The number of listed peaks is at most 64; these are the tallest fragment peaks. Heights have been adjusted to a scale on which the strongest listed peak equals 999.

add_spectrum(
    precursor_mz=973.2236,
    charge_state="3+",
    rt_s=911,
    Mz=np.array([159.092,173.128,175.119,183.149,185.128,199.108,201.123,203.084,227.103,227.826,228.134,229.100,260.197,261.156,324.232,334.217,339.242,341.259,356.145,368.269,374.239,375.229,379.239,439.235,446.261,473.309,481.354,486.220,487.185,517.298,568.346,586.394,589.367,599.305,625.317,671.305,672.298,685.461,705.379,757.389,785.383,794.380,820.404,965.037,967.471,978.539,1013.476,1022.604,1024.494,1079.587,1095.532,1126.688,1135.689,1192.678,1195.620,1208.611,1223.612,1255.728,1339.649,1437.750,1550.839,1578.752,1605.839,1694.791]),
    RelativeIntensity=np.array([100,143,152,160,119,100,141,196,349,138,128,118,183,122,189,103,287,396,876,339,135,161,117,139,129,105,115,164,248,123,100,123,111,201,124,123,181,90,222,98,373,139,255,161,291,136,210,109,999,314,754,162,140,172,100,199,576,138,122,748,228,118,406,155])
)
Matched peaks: 228.134 b2 | 261.156 y2 | 374.239 y3 | 439.235 b4-H2O | 446.261 b8-H2O^2+ | 473.309 y4 | 568.346 b10^2+ | 586.394 y5 | 685.461 y6 | 1022.604 b9 | 1126.688 y11 | 1135.689 b10 | 1255.728 y12
Rank 1: VQQTNKPLLIIAEDVEGEALAVLVLNK
Estimated confidence: fairly high, 90%
Lower-ranked matches: none in contention
Molecular formula: C131H225N33O41
Precursor error: -1.6 ppm
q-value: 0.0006
Order not fixed by the main ion series: V1-Q2, Q3-L9, I11-V15, G17-A21, N26-K27
Another precursor seems to contribute: IAGEDIWPMPIPEEMLAGFDSTAADLK, 3+, precursor 973.14. Ions: 185.128 b2 | 260.197 y2 | 486.220 b5 | 517.298 y5 | 599.305 b6 | 705.379 y7 | 785.383 b7 | 820.404 y8 | 967.471 y9 | 1013.476 b9 | 1024.494 y10 | 1095.532 y11 | 1208.611 y12 | 1223.612 b11 | 1578.752 b14 | 1694.791 y16

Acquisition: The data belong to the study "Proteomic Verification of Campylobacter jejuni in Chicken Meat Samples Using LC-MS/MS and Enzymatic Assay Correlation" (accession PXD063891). Bacterial colonies isolated from retail chicken meat, screened with a chromogenic hippuricase assay for Campylobacter jejuni, were analysed by shotgun proteomics to verify species identity. Isolates with both positive and negative enzymatic results were included. Sample details: material: bacterial colonies isolated from retail chicken meat; medium: selective agar, microaerobic, 37 °C; extract: whole-cell lysate, in-gel trypsin digest. The peptides result from digestion with trypsin. The instrument in this experiment was Orbitrap Exploris 240.